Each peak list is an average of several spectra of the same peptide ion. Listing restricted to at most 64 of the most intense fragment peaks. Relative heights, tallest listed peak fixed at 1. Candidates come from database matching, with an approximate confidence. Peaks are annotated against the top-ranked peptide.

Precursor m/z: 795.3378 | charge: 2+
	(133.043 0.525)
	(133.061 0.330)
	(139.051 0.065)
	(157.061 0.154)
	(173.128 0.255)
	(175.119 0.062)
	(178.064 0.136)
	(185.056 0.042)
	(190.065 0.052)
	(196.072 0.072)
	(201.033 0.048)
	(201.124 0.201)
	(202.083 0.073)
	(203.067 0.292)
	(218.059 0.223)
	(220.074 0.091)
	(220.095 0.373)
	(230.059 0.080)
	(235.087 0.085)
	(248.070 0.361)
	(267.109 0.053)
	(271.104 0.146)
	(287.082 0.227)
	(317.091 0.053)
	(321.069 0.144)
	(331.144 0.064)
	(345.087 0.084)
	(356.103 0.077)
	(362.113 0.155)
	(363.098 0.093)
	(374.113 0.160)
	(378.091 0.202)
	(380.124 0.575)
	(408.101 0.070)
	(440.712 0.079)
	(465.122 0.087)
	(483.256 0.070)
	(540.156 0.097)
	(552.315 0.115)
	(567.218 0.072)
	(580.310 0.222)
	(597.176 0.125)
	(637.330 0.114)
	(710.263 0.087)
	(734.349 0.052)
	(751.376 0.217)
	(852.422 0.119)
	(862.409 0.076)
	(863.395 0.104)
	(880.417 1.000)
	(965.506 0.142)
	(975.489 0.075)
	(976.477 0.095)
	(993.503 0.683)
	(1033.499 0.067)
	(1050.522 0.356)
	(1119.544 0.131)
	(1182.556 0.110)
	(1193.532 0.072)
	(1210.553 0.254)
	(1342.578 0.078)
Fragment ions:
  133.061 y1 +N
  220.095 y2 +S
  380.124 y3 +C[Carbamidomethyl]
  540.156 y4 +C[Carbamidomethyl]
  597.176 y5 +G
  710.263 y6 +I
  201.124 b2 +SL
  580.310 b5 +IEH
  637.330 b6 +G
  751.376 b7 +N
  880.417 b8 +E
  440.712 b8²⁺
  993.503 b9 +I
  1050.522 b10 +G
  1210.553 b11 +C[Carbamidomethyl]
  202.083 y2-H2O
  203.067 y2-NH3
  362.113 y3-H2O
  363.098 y3-NH3
  734.349 b7-NH3
  862.409 b8-H2O
  863.395 b8-NH3
  975.489 b9-H2O
  976.477 b9-NH3
  1033.499 b10-NH3
  1193.532 b11-NH3
  173.128 a2
  552.315 a5
  852.422 a8
  965.506 a9
  1182.556 a11
  190.065 internal GC[Carbamidomethyl]-CO
  218.059 internal GC[Carbamidomethyl]
  220.074 internal C[Carbamidomethyl]S-CO
  230.059 internal C[Carbamidomethyl]S-H2O
  248.070 internal C[Carbamidomethyl]S
  267.109 internal EH
  321.069 internal C[Carbamidomethyl]C[Carbamidomethyl]
  331.144 internal IGC[Carbamidomethyl]
  378.091 internal GC[Carbamidomethyl]C[Carbamidomethyl]
  408.101 internal C[Carbamidomethyl]C[Carbamidomethyl]S
  465.122 internal GC[Carbamidomethyl]C[Carbamidomethyl]S
  133.043 Imm-C(cam)
Putative IDs:
- SLIEHGNEIGC[Carbamidomethyl]C[Carbamidomethyl]SN - 0.99
Molecular formula: C62H100N20O25S2 | Calculated mass: 1588.6610 Da | Explained intensity: 83% | Bond coverage: 10 of 13 | Order taken from the database: S1-L2, I3-H5

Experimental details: Material from Escherichia coli was analysed. Precursor fragmentation: HCD.